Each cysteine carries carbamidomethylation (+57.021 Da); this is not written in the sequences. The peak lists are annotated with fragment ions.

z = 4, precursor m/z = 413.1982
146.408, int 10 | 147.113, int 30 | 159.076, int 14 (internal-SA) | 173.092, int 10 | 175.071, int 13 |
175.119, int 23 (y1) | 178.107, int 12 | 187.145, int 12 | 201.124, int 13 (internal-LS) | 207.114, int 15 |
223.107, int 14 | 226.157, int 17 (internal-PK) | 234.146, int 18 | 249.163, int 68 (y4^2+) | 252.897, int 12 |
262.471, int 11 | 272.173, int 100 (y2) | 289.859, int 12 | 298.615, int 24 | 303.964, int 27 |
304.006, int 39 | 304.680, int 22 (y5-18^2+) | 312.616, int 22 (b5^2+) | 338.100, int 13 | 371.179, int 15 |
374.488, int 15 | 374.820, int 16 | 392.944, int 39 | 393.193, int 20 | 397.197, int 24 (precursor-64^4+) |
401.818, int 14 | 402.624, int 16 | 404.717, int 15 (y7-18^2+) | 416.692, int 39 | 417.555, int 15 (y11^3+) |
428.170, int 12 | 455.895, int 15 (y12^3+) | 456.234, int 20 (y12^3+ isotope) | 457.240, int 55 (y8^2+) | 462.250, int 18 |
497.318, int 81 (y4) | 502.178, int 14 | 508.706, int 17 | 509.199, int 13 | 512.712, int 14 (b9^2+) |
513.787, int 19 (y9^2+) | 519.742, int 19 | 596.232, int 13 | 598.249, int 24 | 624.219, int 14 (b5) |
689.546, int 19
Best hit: M[Oxidation]HDSHLSAEEPKPR (prob. 99%)
Modifications: oxidation on M1
Matched intensity: 48%
Organism: Bos taurus
Precursor neutral mass: 1648.764 Da
Residues whose order the peaks leave open: M1-H2, S4-H5, S7-E9, P11-K12

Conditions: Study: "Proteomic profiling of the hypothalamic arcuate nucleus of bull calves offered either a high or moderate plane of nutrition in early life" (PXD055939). The sample was prepared from Bos taurus. The study asks how a high versus moderate plane of nutrition from 2 to 12 weeks of age affects the proteome of the hypothalamic arcuate nucleus in dairy bull calves, in the context of earlier reproductive development. Arcuate nucleus tissue was collected at 12 weeks of age from calves in both diet groups and analysed by label-free proteomics, alongside miRNA and mRNA sequencing. Sample conditions: material: hypothalamic arcuate nucleus. Proteolysis: trypsin. Tandem mass spectra were obtained on Q Exactive HF by means of HCD fragmentation.